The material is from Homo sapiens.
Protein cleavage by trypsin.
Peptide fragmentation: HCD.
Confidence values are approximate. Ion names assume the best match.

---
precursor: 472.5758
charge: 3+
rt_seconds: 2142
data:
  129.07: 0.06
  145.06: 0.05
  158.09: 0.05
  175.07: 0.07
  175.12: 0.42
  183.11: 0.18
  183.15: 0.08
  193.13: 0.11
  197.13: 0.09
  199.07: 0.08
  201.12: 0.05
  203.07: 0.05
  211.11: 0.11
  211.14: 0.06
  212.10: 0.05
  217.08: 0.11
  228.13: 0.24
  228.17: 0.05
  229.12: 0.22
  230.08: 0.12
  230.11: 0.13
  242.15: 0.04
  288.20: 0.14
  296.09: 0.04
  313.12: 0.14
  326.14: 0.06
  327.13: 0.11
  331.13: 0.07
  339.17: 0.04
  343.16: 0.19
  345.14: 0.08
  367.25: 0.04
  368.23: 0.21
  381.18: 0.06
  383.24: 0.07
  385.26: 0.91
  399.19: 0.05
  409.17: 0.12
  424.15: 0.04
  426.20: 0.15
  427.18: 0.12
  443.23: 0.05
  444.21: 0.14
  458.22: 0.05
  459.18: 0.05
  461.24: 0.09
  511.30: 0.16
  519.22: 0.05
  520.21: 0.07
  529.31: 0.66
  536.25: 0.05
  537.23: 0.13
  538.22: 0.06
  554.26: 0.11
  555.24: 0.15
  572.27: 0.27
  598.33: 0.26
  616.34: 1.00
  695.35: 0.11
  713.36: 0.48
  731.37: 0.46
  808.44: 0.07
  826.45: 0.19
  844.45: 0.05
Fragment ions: 175.12 -> y1 +R; 288.20 -> y2 +L; 385.26 -> y3 +P; 193.13 -> y3^2+; 529.31 -> y5 +GS; 616.34 -> y6 +S; 731.37 -> y7 +D; 844.45 -> y8 +L; 228.13 -> b2 +LN; 343.16 -> b3 +D; 444.21 -> b4 +T; 572.27 -> b5 +Q; 158.09 -> y1-17; 367.25 -> y3-18; 368.23 -> y3-17; 511.30 -> y5-18; 598.33 -> y6-18; 713.36 -> y7-18; 826.45 -> y8-18; 211.11 -> b2-17; 326.14 -> b3-17; 426.20 -> b4-18; 427.18 -> b4-17; 554.26 -> b5-18; 555.24 -> b5-17; 145.06 -> internal-SG; 175.07 -> internal-DS-28; 183.15 -> internal-PL-28; 199.07 -> internal-DT-18; 201.12 -> internal-LD-28; 203.07 -> internal-DS; 211.14 -> internal-PL; 212.10 -> internal-TQ-18; 217.08 -> internal-DT; 229.12 -> internal-LD; 230.08 -> internal-ND; 230.11 -> internal-TQ; 242.15 -> internal-QL; 313.12 -> internal-NDT-18; 327.13 -> internal-DTQ-18; 331.13 -> internal-NDT; 345.14 -> internal-DTQ; 458.22 -> internal-DTQL; 459.18 -> internal-NDTQ
Ranking:
  LNDTQLDSGSPLR, confident, 99%
PTMs: none; Formula: C58H98N18O23; Theoretical neutral mass: 1414.7052 Da; Error: +0.2 ppm; Protein: Contactin-5 (CNTN5, O94779); Organism: Homo sapiens; Residues whose order the peaks leave open: L1-N2, G9-S10